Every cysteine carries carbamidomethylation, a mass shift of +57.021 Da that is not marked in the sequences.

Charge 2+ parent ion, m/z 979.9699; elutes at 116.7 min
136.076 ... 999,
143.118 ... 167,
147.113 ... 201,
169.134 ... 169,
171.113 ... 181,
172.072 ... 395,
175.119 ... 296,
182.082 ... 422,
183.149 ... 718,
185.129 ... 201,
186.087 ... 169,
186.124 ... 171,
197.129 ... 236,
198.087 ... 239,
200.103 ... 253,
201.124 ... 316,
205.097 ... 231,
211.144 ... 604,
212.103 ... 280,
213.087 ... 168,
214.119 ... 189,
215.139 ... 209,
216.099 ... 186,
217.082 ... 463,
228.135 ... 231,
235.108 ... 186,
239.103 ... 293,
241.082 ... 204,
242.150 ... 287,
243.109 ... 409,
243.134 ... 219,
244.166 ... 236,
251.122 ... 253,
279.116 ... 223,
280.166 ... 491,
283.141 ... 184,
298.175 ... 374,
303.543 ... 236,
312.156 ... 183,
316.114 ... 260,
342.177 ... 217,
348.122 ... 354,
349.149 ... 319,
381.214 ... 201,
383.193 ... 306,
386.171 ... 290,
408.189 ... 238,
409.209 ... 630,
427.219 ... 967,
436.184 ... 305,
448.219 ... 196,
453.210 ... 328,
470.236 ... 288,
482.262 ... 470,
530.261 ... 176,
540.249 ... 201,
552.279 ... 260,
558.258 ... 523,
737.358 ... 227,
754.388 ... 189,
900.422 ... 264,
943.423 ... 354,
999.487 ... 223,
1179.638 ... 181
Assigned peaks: 182.08 -> y1 +Y; 239.10 -> y2 +G; 386.17 -> y3 +F; 943.42 -> y8; 172.07 -> b2 +GN; 243.11 -> b3 +A; 470.24 -> b5 +QV; 754.39 -> b8 +VNA; 453.21 -> b5-17; 552.28 -> b6-17; 737.36 -> b8-17; 900.42 -> b9-17; 999.49 -> b10-17; 280.17 -> internal PLS-18; 298.18 -> internal PLS; 348.12 -> internal SEM; 349.15 -> internal NAY; 427.22 -> internal PLSE; 448.22 -> internal VNAY; 558.26 -> internal PLSEM; 136.08 -> Imm-Y
Peptide: GNAQVVNAYVPLSEMFGY
How sure: 90%
Also possible: nothing close
Elemental formula: C89H131N21O27S
Calculated mass: 1957.9244 Da
Intensity explained: 42%
Bonds covered: 8 of 17
Precursor neutral mass: 1957.925 Da
Order not fixed by the main ion series: G1-N2, Q4-V5, V6-A8, Y9-V10, P11-M15

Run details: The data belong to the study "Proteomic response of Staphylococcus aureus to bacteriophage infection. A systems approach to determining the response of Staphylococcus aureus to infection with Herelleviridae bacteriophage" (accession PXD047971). Origin (species): Staphylococcus aureus. Sample conditions: strain: SA191REV (sequence type 239); material: cells; medium: LB. The protein sample was treated with trypsin for digestion. MS/MS acquired on Q Exactive HF.